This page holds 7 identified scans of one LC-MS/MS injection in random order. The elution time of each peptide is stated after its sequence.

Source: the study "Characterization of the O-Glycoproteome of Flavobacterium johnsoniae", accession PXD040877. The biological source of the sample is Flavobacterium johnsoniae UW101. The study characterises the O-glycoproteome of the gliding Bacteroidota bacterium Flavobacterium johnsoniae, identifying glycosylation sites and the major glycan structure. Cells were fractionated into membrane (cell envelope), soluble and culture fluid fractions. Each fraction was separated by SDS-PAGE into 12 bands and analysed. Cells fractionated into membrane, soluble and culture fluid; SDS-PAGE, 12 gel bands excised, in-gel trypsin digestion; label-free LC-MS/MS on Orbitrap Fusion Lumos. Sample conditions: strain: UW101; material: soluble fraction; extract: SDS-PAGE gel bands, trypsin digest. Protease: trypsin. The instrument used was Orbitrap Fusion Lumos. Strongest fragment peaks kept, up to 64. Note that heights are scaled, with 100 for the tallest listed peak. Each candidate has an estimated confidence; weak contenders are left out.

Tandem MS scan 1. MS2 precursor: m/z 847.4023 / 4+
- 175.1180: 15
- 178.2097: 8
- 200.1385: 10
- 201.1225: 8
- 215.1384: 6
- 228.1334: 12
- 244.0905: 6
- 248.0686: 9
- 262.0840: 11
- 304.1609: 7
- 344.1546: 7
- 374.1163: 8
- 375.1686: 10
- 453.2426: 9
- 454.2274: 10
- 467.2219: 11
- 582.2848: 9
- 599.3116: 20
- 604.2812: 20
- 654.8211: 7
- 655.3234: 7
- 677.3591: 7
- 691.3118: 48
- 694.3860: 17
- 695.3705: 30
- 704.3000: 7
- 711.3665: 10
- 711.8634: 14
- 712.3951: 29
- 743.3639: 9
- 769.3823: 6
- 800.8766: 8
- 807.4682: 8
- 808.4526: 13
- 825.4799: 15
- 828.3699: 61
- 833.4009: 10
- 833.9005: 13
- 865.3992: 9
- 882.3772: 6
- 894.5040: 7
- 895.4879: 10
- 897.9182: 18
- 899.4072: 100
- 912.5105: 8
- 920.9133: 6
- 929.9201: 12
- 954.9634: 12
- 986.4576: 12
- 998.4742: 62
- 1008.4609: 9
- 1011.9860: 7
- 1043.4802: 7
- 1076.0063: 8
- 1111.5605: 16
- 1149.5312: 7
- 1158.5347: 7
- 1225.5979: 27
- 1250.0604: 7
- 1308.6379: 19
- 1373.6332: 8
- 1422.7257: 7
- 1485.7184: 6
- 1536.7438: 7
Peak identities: 175.1180 -> y1 +R | 304.1609 -> y2 +E | 467.2219 -> y3 +Y | 604.2812 -> y4 +H | 691.3118 -> y5 +S | 828.3699 -> y6 +H | 899.4072 -> y7 +A | 998.4742 -> y8 +V | 1111.5605 -> y9 +L | 1225.5979 -> y10 +N | 1485.7184 -> y12 +IM[+15.9949] | 743.3639 -> y12++ | 800.8766 -> y13++ +D | 865.3992 -> y14++ +E | 929.9201 -> y15++ +E | 986.4576 -> y16++ +L | 1043.4802 -> y17++ +N | 244.0905 -> b2 +QD | 599.3116 -> b5 +KVQ | 712.3951 -> b6 +I | 825.4799 -> b7 +I | 912.5105 -> b8 +S | 882.3772 -> y7-NH3 | 1308.6379 -> y11-CH4SO | 711.3665 -> y12-CH4SO++ | 1536.7438 -> y13-CH4SO | 833.4009 -> y14-CH4SO++ | 897.9182 -> y15-CH4SO++ | 920.9133 -> y15-H2O++ | 453.2426 -> b4-H2O | 454.2274 -> b4-NH3 | 582.2848 -> b5-NH3 | 694.3860 -> b6-H2O | 695.3705 -> b6-NH3 | 807.4682 -> b7-H2O | 808.4526 -> b7-NH3 | 894.5040 -> b8-H2O | 895.4879 -> b8-NH3 | 200.1385 -> int VQ-CO | 201.1225 -> int IS | 228.1334 -> int VQ | 248.0686 -> int SC[+57.0215] | 262.0840 -> int C[+57.0215]T | 344.1546 -> int TGAN | 374.1163 -> int EED | 375.1686 -> int IM[+15.9949]N | 711.8634 -> y12-CH4SO++ M+1 | 833.9005 -> y14-CH4SO++ M+1
Likeliest peptide: QDKVQIISC[+57.0215]TGANLEEDIM[+15.9949]NLVAHSHYER (prob. 0.99)
RT: 39.8 min

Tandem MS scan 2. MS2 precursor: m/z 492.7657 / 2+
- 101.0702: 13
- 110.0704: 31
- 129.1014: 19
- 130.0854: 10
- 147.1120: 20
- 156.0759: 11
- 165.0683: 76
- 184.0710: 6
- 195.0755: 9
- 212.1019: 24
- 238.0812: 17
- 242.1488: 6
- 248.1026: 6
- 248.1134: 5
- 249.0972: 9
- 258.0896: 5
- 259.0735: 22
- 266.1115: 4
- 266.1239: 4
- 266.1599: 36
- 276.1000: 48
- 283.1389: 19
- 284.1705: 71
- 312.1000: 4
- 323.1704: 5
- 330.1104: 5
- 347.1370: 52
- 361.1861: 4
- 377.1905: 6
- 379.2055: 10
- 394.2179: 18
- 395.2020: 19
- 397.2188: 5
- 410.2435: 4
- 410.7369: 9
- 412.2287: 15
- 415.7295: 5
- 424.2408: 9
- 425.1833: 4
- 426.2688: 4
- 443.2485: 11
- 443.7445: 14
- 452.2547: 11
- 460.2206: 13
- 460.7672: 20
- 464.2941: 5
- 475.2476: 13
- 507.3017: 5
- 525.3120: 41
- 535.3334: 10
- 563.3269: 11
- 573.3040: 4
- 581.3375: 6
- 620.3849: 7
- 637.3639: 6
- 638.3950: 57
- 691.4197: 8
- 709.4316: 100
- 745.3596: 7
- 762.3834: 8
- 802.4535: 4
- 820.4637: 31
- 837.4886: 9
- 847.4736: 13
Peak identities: 147.1120 -> y1 +K | 284.1705 -> y2 +H | 412.2287 -> y3 +Q | 525.3120 -> y4 +L | 638.3950 -> y5 +L | 709.4316 -> y6 +A | 837.4886 -> y7 +Q | 276.1000 -> b2 +M[+15.9949]Q | 347.1370 -> b3 +A | 460.2206 -> b4 +L | 573.3040 -> b5 +L | 129.1014 -> y1-H2O | 130.0854 -> y1-NH3 | 266.1599 -> y2-H2O | 394.2179 -> y3-H2O | 395.2020 -> y3-NH3 | 507.3017 -> y4-H2O | 820.4637 -> y7-NH3 | 410.7369 -> y7-NH3++ | 212.1019 -> b2-CH4SO | 258.0896 -> b2-H2O | 259.0735 -> b2-NH3 | 283.1389 -> b3-CH4SO | 330.1104 -> b3-NH3 | 637.3639 -> b6-CH4SO | 248.1026 -> a2 | 460.7672 -> p-CH4SO++ | 242.1488 -> int LQ | 266.1239 -> int QH | 379.2055 -> int LQH | 426.2688 -> int QALL | 101.0702 -> Imm-Q | 110.0704 -> Imm-H
Likeliest peptide: M[+15.9949]QALLQHK (prob. 0.99)
RT: 19.7 min

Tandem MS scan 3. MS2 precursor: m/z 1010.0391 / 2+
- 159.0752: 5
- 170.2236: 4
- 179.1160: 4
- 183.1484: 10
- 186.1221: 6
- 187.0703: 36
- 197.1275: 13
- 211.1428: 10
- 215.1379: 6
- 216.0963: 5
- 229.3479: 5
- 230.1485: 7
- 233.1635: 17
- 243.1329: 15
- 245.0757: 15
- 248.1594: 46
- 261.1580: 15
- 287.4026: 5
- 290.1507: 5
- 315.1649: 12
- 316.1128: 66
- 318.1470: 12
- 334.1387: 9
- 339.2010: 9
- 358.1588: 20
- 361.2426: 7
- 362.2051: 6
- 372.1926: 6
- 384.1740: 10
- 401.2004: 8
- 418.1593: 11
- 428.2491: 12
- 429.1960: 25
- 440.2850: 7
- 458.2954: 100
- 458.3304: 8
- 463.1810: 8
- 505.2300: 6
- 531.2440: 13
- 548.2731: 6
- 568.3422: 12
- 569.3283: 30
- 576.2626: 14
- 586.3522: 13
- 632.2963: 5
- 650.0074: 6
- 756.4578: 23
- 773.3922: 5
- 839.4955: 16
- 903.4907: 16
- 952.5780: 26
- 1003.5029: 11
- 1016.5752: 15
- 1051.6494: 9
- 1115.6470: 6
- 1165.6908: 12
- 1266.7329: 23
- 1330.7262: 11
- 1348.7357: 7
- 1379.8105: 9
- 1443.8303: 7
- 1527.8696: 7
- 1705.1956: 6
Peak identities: 248.1594 -> y2 +TK | 361.2426 -> y3 +I | 458.2954 -> y4 +P | 586.3522 -> y5 +Q | 756.4578 -> y7 +GI | 903.4907 -> y8 +M[+15.9949] | 1016.5752 -> y9 +I | 1115.6470 -> y10 +V | 1330.7262 -> y12 +TN | 187.0703 -> b2 +AD | 316.1128 -> b3 +E | 429.1960 -> b4 +L | 576.2626 -> b5 +F | 1003.5029 -> b9 | 230.1485 -> y2-H2O | 440.2850 -> y4-H2O | 568.3422 -> y5-H2O | 569.3283 -> y5-NH3 | 839.4955 -> y8-CH4SO | 952.5780 -> y9-CH4SO | 1051.6494 -> y10-CH4SO | 1165.6908 -> y11-CH4SO | 1266.7329 -> y12-CH4SO | 1379.8105 -> y13-CH4SO | 159.0752 -> a2 | 401.2004 -> a4 | 183.1484 -> int PI-CO | 197.1275 -> int LT-H2O | 211.1428 -> int PI | 215.1379 -> int LT | 216.0963 -> int TN | 233.1635 -> int LF-CO | 243.1329 -> int EL | 245.0757 -> int DE | 261.1580 -> int LF | 315.1649 -> int TNV | 318.1470 -> int IM[+15.9949]G | 339.2010 -> int IQP | 358.1588 -> int DEL | 362.2051 -> int FLT | 428.2491 -> int LTNV | 505.2300 -> int DELF
Likeliest peptide: ADELFLTNVIM[+15.9949]GIQPITK (prob. 0.99)
RT: 46.5 min

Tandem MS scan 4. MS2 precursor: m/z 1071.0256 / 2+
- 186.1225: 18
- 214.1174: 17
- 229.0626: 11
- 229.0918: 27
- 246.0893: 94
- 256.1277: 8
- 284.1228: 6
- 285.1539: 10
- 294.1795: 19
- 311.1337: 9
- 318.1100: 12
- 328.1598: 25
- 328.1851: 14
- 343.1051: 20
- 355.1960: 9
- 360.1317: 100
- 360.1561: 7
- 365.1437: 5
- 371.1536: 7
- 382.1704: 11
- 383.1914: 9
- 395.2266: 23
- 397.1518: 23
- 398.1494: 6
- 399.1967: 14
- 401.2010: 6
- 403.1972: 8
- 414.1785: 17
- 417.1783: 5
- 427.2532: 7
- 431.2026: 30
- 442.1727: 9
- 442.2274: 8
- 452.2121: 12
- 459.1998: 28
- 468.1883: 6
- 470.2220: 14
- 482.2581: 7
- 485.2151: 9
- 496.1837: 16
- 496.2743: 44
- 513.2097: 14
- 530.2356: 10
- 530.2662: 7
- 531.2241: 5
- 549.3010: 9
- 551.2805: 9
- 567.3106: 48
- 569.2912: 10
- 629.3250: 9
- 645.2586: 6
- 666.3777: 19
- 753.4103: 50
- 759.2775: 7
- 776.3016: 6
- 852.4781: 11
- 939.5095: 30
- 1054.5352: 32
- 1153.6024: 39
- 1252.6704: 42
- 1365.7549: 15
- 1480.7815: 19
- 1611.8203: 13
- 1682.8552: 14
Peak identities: 294.1795 -> y2 +FK | 395.2266 -> y3 +T | 496.2743 -> y4 +T | 567.3106 -> y5 +A | 666.3777 -> y6 +V | 753.4103 -> y7 +S | 852.4781 -> y8 +V | 939.5095 -> y9 +S | 1054.5352 -> y10 +D | 1153.6024 -> y11 +V | 1252.6704 -> y12 +V | 1365.7549 -> y13 +I | 1480.7815 -> y14 +D | 1611.8203 -> y15 +M | 1682.8552 -> y16 +A | 246.0893 -> b2 +MN | 360.1317 -> b3 +N | 459.1998 -> b4 +V | 530.2356 -> b5 +A | 776.3016 -> b7 +MD | 549.3010 -> y5-H2O | 229.0626 -> b2-NH3 | 343.1051 -> b3-NH3 | 442.1727 -> b4-NH3 | 513.2097 -> b5-NH3 | 759.2775 -> b7-NH3 | 431.2026 -> a4 | 186.1225 -> int NV-CO | 214.1174 -> int NV | 229.0918 -> int NN | 285.1539 -> int NVA | 318.1100 -> int AMD | 328.1598 -> int NNV | 328.1851 -> int DIV | 360.1561 -> int MDI | 399.1967 -> int NNVA | 401.2010 -> int VVDS | 417.1783 -> int VAMD | 427.2532 -> int DIVV
Likeliest peptide: MNNVAMDIVVDSVSVATTFK (prob. 0.99)
RT: 49.4 min

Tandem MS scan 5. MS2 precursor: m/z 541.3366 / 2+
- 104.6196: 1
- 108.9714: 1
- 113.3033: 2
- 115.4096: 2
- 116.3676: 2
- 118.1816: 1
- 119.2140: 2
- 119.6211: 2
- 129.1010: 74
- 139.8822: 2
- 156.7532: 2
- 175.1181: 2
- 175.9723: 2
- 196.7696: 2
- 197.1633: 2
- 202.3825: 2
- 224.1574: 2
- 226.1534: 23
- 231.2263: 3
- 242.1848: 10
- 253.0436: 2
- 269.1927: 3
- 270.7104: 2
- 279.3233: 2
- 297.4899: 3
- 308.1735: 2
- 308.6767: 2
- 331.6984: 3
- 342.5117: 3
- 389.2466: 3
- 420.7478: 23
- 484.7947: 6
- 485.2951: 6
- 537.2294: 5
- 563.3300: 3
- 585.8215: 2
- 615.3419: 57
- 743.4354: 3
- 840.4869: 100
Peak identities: 175.1181 -> y1 +R | 389.2466 -> y3 +IT | 615.3419 -> y5 +PE | 308.1735 -> y5++ | 743.4354 -> y6 +K | 840.4869 -> y7 +P | 420.7478 -> y7++ | 484.7947 -> y8++ +K | 242.1848 -> b2 +LK | 226.1534 -> int KP | 485.2951 -> y8++ M+1
Likeliest peptide: LKPKPEITR (prob. 0.99)
RT: 18.9 min

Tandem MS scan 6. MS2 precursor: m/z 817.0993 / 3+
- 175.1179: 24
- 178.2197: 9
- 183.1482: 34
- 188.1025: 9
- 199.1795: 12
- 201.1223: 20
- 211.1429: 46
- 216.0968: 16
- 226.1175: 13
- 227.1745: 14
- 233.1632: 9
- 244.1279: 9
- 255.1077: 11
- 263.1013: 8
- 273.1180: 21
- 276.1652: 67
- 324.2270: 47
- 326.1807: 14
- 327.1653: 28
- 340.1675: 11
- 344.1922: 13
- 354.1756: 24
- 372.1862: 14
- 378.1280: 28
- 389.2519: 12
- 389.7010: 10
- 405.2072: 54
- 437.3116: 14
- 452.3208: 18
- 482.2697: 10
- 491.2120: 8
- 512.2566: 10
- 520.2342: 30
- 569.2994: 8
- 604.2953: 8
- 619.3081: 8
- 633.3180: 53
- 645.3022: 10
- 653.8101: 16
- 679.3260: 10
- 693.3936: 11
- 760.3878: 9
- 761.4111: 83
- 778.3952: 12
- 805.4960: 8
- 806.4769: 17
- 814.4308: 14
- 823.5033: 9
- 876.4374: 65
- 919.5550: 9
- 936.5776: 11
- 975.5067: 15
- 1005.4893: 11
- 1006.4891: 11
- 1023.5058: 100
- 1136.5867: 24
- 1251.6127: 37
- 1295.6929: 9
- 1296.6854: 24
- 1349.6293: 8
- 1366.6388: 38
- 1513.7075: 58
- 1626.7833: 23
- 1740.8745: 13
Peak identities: 175.1179 -> y1 +R | 276.1652 -> y2 +T | 405.2072 -> y3 +E | 520.2342 -> y4 +D | 633.3180 -> y5 +L | 761.4111 -> y6 +K | 876.4374 -> y7 +D | 1023.5058 -> y8 +F | 512.2566 -> y8++ | 1136.5867 -> y9 +I | 1251.6127 -> y10 +D | 1366.6388 -> y11 +D | 1513.7075 -> y12 +F | 1626.7833 -> y13 +L | 975.5067 -> y16++ +PIL | 216.0968 -> b2 +QS | 273.1180 -> b3 +G | 372.1862 -> b4 +V | 823.5033 -> b8 | 936.5776 -> b9 +L | 1005.4893 -> y8-H2O | 255.1077 -> b3-H2O | 354.1756 -> b4-H2O | 482.2697 -> b5-H2O | 693.3936 -> b7-NH3 | 805.4960 -> b8-H2O | 806.4769 -> b8-NH3 | 919.5550 -> b9-NH3 | 1295.6929 -> b12-H2O | 1296.6854 -> b12-NH3 | 188.1025 -> a2 | 344.1922 -> a4 | 183.1482 -> int PI-CO | 199.1795 -> int IL-CO | 211.1429 -> int PI | 227.1745 -> int IL | 244.1279 -> int DK | 263.1013 -> int FD | 324.2270 -> int PIL | 378.1280 -> int FDD | 437.3116 -> int PILL | 452.3208 -> int KPIL | 491.2120 -> int LFDD | 1006.4891 -> y8-H2O M+1
Likeliest peptide: QSGVKPILLFDDIFDKLDETR (prob. 0.99)
RT: 43.6 min

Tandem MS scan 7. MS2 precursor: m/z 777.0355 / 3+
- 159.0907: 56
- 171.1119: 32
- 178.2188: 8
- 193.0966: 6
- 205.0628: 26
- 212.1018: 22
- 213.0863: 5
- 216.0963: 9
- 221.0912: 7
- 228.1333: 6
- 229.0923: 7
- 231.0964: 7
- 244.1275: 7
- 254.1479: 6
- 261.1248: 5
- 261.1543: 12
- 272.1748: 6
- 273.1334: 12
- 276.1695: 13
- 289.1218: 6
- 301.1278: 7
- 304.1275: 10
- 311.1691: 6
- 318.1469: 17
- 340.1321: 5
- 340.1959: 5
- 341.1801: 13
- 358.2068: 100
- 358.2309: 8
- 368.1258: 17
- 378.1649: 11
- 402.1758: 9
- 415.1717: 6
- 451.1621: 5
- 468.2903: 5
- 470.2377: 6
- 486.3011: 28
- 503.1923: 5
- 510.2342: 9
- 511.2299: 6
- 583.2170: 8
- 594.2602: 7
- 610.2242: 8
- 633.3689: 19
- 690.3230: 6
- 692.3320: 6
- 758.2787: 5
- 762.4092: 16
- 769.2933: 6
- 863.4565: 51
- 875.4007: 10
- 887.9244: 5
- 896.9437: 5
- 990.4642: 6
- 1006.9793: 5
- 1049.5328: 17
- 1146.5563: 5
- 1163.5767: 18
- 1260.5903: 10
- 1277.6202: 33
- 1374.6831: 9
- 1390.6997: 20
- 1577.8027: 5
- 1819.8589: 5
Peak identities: 261.1543 -> y2 +NK | 358.2068 -> y3 +P | 486.3011 -> y4 +K | 633.3689 -> y5 +F | 762.4092 -> y6 +E | 863.4565 -> y7 +T | 1049.5328 -> y8 +W | 1163.5767 -> y9 +N | 1277.6202 -> y10 +N | 1390.6997 -> y11 +L | 171.1119 -> b2 +GI | 318.1469 -> b3 +M[+15.9949] | 244.1275 -> y2-NH3 | 340.1959 -> y3-H2O | 341.1801 -> y3-NH3 | 468.2903 -> y4-H2O | 1146.5563 -> y9-NH3 | 1260.5903 -> y10-NH3 | 887.9244 -> y14-NH3++ | 254.1479 -> b3-CH4SO | 311.1691 -> b4-CH4SO | 875.4007 -> b8-CH4SO | 193.0966 -> int GY-CO | 205.0628 -> int M[+15.9949]G | 212.1018 -> int PN | 213.0863 -> int TE-H2O | 216.0963 -> int TN | 221.0912 -> int GY | 228.1333 -> int LN | 229.0923 -> int NN | 231.0964 -> int TE | 261.1248 -> int IM[+15.9949] | 273.1334 -> int NW-CO | 276.1695 -> int FK | 301.1278 -> int NW | 368.1258 -> int M[+15.9949]GY | 378.1649 -> int TEF | 402.1758 -> int TNW | 415.1717 -> int NNW | 159.0907 -> Imm-W
Likeliest peptide: GIM[+15.9949]GYTNWLNNWTEFKPNK (prob. 0.99)
RT: 39.4 min